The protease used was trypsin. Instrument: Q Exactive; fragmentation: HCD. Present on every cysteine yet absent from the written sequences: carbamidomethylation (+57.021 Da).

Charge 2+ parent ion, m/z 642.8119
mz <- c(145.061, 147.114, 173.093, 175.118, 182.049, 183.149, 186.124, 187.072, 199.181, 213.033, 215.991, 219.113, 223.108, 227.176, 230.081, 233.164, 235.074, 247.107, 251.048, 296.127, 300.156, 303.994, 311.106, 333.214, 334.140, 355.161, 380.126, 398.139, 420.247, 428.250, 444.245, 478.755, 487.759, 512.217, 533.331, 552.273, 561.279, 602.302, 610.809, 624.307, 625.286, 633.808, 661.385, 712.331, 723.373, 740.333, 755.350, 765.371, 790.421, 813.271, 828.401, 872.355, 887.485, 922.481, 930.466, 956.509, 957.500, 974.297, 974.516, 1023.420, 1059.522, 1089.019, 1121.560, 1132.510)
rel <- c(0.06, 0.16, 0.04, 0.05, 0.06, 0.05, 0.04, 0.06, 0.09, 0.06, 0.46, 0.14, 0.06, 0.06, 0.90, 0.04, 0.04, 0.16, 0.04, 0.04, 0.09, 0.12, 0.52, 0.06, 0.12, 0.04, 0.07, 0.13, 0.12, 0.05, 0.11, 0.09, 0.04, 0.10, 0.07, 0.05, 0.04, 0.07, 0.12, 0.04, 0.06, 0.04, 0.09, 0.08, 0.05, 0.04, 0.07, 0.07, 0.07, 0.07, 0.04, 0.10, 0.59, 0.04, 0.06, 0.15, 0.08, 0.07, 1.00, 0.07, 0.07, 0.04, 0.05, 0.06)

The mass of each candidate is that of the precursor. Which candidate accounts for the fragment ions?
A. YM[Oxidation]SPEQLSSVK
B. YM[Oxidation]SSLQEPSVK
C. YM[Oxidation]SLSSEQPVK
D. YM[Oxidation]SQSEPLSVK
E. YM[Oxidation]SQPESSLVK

A, which is YM[Oxidation]SPEQLSSVK.

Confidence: high, 99%
Ion assignments: y1 = 147.114, internal M[Oxidation]S = 235.074, b2-CH4SO = 247.107, b2 = 311.106, y3 = 333.214, b3-CH4SO = 334.140, internal PEQ = 355.161, b3-H2O = 380.126, b3 = 398.139, y4 = 420.247, y8++ = 444.245, y9-H2O++ = 478.755, y9++ = 487.759, y5 = 533.331, y10-H2O++ = 552.273, y10++ = 561.279, precursor-CH4SO++ = 610.809, precursor-H2O++ = 633.808, y6 = 661.385, y7 = 790.421, y8 = 887.485, y9-H2O = 956.509, y9-NH3 = 957.500, y9 = 974.516, y10 = 1121.560